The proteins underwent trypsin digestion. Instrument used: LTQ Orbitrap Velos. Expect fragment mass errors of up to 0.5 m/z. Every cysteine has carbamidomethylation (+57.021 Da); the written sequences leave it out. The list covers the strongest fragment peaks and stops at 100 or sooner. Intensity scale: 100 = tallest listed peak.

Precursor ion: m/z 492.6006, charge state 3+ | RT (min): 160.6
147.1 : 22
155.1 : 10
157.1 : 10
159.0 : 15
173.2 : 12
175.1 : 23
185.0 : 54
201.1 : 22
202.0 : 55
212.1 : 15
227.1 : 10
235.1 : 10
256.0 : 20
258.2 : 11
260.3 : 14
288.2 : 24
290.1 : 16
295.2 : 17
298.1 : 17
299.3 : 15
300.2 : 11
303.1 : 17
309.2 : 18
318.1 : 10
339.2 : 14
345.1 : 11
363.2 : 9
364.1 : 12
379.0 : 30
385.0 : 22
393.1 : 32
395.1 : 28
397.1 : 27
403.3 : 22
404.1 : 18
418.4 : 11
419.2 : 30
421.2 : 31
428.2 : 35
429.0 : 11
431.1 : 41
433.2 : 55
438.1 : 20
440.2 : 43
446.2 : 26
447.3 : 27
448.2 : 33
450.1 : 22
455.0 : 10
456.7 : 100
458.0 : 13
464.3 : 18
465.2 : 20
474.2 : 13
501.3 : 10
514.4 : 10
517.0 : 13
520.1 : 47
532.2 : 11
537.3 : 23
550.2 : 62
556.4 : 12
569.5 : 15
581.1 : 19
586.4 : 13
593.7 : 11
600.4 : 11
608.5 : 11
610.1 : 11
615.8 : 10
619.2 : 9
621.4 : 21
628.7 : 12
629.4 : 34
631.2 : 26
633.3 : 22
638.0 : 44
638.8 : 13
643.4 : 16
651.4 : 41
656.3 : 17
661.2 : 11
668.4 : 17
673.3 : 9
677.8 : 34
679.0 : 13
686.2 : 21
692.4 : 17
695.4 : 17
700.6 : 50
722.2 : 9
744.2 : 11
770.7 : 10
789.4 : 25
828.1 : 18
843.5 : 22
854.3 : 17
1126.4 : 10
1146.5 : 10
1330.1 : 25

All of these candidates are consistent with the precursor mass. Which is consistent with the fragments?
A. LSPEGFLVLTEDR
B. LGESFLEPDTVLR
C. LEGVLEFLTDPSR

A - LSPEGFLVLTEDR. Compare the matched b and y ions: 12 for A, 4 for B and 6 for C.

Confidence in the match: 0.99
Matched peaks: 175.1 is y1 | 201.1 is b2 | 290.1 is y2 | 298.1 is b3 | 419.2 is y3 | 520.1 is y4 | 593.7 is b11^2 | 631.2 is b6 | 633.3 is y5 | 651.4 is b12^2 | 843.5 is b8